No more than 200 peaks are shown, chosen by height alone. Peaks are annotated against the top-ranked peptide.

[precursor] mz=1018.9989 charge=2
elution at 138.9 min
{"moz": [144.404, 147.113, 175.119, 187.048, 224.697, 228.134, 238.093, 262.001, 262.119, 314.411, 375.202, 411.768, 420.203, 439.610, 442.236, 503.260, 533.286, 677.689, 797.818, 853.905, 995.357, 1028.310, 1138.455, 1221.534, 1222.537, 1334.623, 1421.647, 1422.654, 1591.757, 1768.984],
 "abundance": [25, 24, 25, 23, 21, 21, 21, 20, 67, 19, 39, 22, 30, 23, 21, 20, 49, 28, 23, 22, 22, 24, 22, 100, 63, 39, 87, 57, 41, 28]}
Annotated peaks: 175.119 (y_1 +R); 420.203 (y_3 +MN); 533.286 (y_4 +I); 1221.534 (y_10); 1334.623 (y_11 +I); 1421.647 (y_12 +S); 1591.757 (y_14 +GL); 262.119 (b_2 +FN); 375.202 (b_3 +L); 503.260 (b_5 +AG); 228.134 (int NL); 1222.537 (y_10 13C); 1422.654 (y_12 13C)
Shortlist: {"FNLAGLSIGQC(cam)EVDIMNR": "confident, 99%"}
Error: +0.6 ppm; Explained intensity: 62%; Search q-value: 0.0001; Protein: PurE domain-containing protein (PAICS, A0A671TYT7); Taxon: Sparus aurata

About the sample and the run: The material is from Sparus aurata. The sample: material: liver; trial: net handling; time: 45 days. Digestion of the proteins employed trypsin. The data come from Q Exactive.